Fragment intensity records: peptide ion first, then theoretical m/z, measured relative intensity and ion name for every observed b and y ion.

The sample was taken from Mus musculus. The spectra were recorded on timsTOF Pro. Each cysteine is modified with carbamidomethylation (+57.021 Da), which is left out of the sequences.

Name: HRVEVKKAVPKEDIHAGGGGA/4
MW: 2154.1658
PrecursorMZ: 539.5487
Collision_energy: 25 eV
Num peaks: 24
318.141 32 y5
389.178 26 y6
439.272 38 b7^2
442.199 45 y10^2
474.791 21 b8^2
506.246 16 y11^2
522.278 17 b4
524.325 100 b9^2
526.237 29 y7
554.773 47 y12^2
621.347 66 b5
636.899 26 b11^2
639.321 42 y8
639.826 40 y14^2
703.873 40 y15^2
749.442 10 b6
754.348 20 y9
758.933 55 b13^2
767.920 37 y16^2
815.475 26 b14^2
883.390 60 y10
948.574 27 b8
1011.485 12 y11
1047.642 26 b9

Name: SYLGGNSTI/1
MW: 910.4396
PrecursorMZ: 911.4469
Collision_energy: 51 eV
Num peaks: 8
434.225 38 y4
478.230 89 b5
491.246 82 y5
548.267 81 y6
592.273 73 b6
661.352 100 y7
679.305 95 b7
780.352 47 b8

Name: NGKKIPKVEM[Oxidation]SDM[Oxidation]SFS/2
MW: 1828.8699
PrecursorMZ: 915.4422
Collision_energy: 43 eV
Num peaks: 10
300.167 35 b3
428.262 7 b4
487.186 35 y4
541.346 100 b5
638.398 45 b6
766.493 31 b7
836.280 37 y7
865.562 24 b8
965.323 55 y8
994.604 15 b9

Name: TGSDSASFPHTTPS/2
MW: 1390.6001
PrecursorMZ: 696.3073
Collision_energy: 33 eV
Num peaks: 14
304.150 74 y3
361.135 59 b4
448.167 88 b5
519.205 67 b6
542.257 100 y5
606.237 22 b7
639.310 53 y6
753.305 47 b8
786.378 60 y7
873.410 42 y8
944.447 79 y9
987.417 22 b10
1031.479 58 y10
1088.464 13 b11

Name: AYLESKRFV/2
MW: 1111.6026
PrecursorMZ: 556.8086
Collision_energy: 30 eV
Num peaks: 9
348.192 14 b3
421.256 54 y3
477.234 29 b4
549.351 35 y4
636.383 61 y5
765.425 100 y6
848.462 9 b7
878.509 31 y7
1041.573 15 y8

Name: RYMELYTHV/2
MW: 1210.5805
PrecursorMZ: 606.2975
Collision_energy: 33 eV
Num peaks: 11
320.172 38 b2
356.193 34 y3
519.256 49 y4
580.255 83 b4
632.340 32 y5
693.339 75 b5
761.383 28 y6
856.402 64 b6
892.423 7 y7
957.450 100 b7
1055.487 57 y8

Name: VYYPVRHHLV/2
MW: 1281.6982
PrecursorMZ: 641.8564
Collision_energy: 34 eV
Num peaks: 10
368.229 42 y3
426.202 46 b3
523.255 33 b4
661.389 36 y5
760.458 58 y6
778.425 57 b6
857.510 100 y7
915.484 70 b7
1020.574 60 y8
1052.542 20 b8

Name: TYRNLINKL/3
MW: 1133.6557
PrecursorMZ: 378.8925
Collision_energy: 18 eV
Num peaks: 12
324.677 62 b5^2
374.240 96 y3
381.219 100 b6^2
421.219 73 b3
435.780 75 y7^2
438.240 59 b7^2
487.324 25 y4
517.311 89 y8^2
535.262 56 b4
600.408 70 y5
648.346 99 b5
714.451 32 y6

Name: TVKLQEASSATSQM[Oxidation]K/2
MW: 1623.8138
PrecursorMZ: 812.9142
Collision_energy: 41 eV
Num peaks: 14
329.218 52 b3
442.302 53 b4
570.361 49 b5
610.286 61 y5
681.324 41 y6
699.404 66 b6
768.356 64 y7
770.441 20 b7
855.388 21 y8
857.473 40 b8
926.425 100 y9
944.505 40 b9
1015.542 19 b10
1055.467 96 y10

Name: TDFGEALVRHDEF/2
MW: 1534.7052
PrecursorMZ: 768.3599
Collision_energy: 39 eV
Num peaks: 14
295.129 8 y2
364.150 29 b3
410.156 21 y3
421.172 36 b4
547.215 69 y4
550.214 30 b5
621.251 34 b6
703.316 100 y5
734.336 57 b7
802.384 75 y6
833.404 20 b8
915.468 37 y7
986.505 59 y8
989.505 32 b9